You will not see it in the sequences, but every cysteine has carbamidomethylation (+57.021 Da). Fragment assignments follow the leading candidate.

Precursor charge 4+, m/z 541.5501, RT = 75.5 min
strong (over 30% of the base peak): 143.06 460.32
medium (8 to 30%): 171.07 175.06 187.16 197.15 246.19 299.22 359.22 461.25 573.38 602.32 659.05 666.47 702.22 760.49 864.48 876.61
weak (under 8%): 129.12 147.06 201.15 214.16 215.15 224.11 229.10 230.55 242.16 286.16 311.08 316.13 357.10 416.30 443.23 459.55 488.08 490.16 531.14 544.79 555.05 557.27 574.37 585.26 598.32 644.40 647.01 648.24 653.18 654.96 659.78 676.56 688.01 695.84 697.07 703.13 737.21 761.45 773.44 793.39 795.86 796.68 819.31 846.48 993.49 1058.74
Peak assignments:
* 175.06 = y1 +R
* 246.19 = y2 +A
* 359.22 = y3 +L
* 460.32 = y4 +T
* 573.38 = y5 +I
* 644.40 = y6 +A
* 773.44 = y7 +E
* 654.96 = y12(2+)
* 876.61 = y16(2+)
* 171.07 = b2 +AV
* 299.22 = b3 +Q
* 695.84 = b13(2+)
* 760.49 = b14(2+) +E
* 795.86 = b15(2+) +A
* 602.32 = b17(3+) +IT
* 229.10 = y2-NH3
* 443.23 = y4-NH3
* 143.06 = a2
* 461.25 = y4+i
* 574.37 = y5+i
Best candidate: AVQIDAEKLHGIDEAITLAR
Confidence in the match: secure, 99%
Mods: none | Chemical formula: C94H159N27O31 | Mass error: +0.8 ppm | Intensity explained: 60% | Backbone bonds with an ion: 11 of 19 | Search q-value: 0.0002 | Protein: Large ribosomal subunit protein uL1 (rplA, A0ABU5LRZ9) | Measured neutral mass: 2162.171 Da | Residues the ladder does not order: A1-V2, D5-K8, L9-D13

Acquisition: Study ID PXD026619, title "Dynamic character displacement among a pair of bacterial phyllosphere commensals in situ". Organisms in this study: Rhizobium sp. Leaf68 and Sphingomonas sp. Leaf257. Protein cleavage by trypsin. Fragmentation was carried out by HCD, with Orbitrap Fusion as the instrument. Fragment tolerance: 0.5 m/z.